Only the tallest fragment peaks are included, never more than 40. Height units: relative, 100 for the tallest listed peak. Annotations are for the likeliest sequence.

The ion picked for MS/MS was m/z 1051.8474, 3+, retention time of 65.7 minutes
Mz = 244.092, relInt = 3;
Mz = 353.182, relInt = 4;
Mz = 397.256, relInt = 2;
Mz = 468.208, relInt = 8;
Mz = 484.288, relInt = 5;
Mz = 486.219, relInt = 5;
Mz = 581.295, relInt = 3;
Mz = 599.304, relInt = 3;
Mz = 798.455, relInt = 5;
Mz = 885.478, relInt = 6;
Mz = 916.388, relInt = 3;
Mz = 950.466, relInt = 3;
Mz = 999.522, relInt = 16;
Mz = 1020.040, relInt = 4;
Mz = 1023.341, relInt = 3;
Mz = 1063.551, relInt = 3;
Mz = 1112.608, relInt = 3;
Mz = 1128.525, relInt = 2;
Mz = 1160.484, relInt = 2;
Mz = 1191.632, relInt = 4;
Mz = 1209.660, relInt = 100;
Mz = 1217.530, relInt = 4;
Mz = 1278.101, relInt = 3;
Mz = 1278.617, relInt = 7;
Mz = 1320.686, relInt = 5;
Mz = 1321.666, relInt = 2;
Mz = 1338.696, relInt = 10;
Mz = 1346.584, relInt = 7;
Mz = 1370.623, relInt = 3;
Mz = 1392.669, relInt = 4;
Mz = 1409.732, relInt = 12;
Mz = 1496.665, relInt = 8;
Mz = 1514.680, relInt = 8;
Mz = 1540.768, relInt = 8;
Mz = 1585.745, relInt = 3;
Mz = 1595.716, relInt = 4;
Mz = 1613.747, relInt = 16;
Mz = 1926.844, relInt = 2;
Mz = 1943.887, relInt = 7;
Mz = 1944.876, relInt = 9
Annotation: [(244.092, "internal-QD"), (353.182, "b3-H2O"), (397.256, "y3"), (468.208, "b4-H2O"), (484.288, "y4"), (486.219, "b4"), (581.295, "b5-H2O"), (599.304, "b5"), (798.455, "y7"), (885.478, "y8"), (999.522, "y9"), (1112.608, "y10"), (1191.632, "y11-H2O"), (1209.660, "y11"), (1278.101, "y23 2+"), (1320.686, "y12-H2O"), (1321.666, "y12-NH3"), (1338.696, "y12"), (1370.623, "b11"), (1409.732, "y13"), (1496.665, "b13-H2O"), (1514.680, "b13"), (1540.768, "y14"), (1613.747, "b14"), (1926.844, "b17-H2O"), (1944.876, "b17")]
Call: ELQDIWNDREASGVMAEPLNSSNLSHLK
Assignment confidence: high
Modified residues: none; Formula: C134H213N39O47S; Mass error: +0.2 ppm; Matched intensity: 82%; Bonds covered: 14 of 27; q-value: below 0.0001; Protein's organism: Sordaria macrospora; Observed mass: 3152.520 Da; Order not fixed by the main ion series: E1-D4, W6-A11, S12-G13, S22-L24, H26-K28

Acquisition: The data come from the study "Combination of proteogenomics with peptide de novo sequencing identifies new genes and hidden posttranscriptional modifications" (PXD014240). Sample species: Sordaria macrospora. Enzyme: trypsin.